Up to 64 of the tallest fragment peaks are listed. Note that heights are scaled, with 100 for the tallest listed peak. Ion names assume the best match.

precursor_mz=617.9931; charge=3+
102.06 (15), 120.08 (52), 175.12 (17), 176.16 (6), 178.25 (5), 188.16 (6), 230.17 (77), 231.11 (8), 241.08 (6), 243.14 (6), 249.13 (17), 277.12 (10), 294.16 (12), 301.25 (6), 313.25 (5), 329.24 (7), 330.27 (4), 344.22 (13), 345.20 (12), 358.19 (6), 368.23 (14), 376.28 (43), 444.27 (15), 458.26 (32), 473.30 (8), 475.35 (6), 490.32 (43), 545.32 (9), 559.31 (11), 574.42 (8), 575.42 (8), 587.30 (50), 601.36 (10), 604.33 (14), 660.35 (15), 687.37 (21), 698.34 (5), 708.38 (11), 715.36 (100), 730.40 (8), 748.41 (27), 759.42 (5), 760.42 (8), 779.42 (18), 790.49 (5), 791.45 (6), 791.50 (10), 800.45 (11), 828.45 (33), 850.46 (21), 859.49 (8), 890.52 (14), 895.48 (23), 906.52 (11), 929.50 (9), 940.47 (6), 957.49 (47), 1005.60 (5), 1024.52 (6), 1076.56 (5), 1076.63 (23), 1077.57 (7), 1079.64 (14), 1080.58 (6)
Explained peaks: imm. E 102.06 | imm. F 120.08 | whole tag 230.17 | int(LE) 243.14 | int(EF-CO) 249.13 | int(EF) 277.12 | b1 344.22 | y1 376.28 | b2 458.26 | y2-NH3 473.30 | y2 490.32 | a3 559.31 | b3 587.30 | y3-H2O 601.36 | a4 687.37 | b4-NH3 698.34 | b4 715.36 | y4-H2O 730.40 | y4 748.41 | a5 800.45 | b5 828.45 | y5 895.48 | a6 929.50 | b6-NH3 940.47 | b6 957.49 | y6 1024.52
Call: [+229.1629]-NNEQLEFEENK[+229.1629]
Match confidence: firm
Formula: C74[13C]8H128N18[15N]2O28
Error: +8.6 ppm
Intensity explained: 65%
Bond coverage: 9 of 10
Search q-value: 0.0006

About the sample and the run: Species sampled: Desulfitobacterium hafniense DCB-2. Experimental condition: strain: DCB-2; material: cells; extract: OFF-Gel peptide fraction; fraction: 01. For digestion, trypsin was used. Spectra were acquired by HCD fragmentation; the instrument was Orbitrap Fusion Lumos.